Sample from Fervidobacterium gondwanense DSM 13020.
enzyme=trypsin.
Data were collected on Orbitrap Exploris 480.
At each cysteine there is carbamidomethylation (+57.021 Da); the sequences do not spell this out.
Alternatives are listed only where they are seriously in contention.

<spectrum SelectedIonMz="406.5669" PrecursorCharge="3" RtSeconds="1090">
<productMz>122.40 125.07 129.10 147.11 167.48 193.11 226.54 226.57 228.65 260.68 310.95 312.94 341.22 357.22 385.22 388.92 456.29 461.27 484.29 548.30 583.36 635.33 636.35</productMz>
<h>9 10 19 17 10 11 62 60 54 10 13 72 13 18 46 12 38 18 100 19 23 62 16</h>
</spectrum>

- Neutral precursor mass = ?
  It is 1216.679 Da, since (m/z − 1.00728) × 3 gives that value.

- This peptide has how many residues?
  It contains 11 residues.

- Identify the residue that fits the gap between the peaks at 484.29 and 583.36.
  The gap equals 99.07 and corresponds to valine (V), which has a residue mass of 99.07.

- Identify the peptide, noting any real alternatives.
  VREVVSSSNIK (0.99)

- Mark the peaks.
  129.10 y1-H2O, 147.11 y1, 193.11 b3++, 357.22 a3, 385.22 b3, 456.29 a4, 461.27 y4, 484.29 b4, 548.30 y5, 583.36 b5, 635.33 y6